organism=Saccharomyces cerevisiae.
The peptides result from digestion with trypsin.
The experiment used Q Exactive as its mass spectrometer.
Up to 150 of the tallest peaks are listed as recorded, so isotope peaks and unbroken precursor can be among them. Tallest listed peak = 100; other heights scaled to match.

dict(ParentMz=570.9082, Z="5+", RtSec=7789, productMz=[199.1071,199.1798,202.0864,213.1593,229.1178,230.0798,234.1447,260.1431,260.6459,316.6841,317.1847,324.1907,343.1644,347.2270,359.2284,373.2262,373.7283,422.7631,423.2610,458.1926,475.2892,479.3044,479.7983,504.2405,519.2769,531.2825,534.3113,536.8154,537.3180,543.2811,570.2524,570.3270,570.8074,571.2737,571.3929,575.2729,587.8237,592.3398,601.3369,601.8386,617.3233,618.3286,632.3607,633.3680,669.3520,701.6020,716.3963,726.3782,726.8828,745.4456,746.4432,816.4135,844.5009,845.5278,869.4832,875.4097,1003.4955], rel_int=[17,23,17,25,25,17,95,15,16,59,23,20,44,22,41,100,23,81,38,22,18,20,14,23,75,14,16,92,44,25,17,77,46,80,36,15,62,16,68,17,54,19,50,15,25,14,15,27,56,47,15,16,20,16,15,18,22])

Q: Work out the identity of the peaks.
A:
- y2, 234.1447
- y3, 347.2270
- y5, 475.2892
- y10²⁺, 531.2825
- y11²⁺, 587.8237
- y12²⁺, 669.3520
- y13²⁺, 726.3782
- b4, 519.2769
- b4²⁺, 260.1431
- b5, 632.3607
- b5²⁺, 316.6841
- b6, 745.4456
- b6²⁺, 373.2262
- b7²⁺, 422.7631
- b8²⁺, 479.3044
- b9²⁺, 536.8154
- b10²⁺, 601.3369
- y15-H2O²⁺, 816.4135
- internal PT, 199.1071
- internal IV, 213.1593
- internal LD, 229.1178
- b5²⁺+i, 317.1847
- b6²⁺+i, 373.7283
- b7²⁺+i, 423.2610
- b9²⁺+i, 537.3180
- b10²⁺+i, 601.8386
- b5+i, 633.3680
- b6+i, 746.4432

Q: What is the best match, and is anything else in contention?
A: QRPHLIVLDEPTNYLDRDSLGALSK, 99%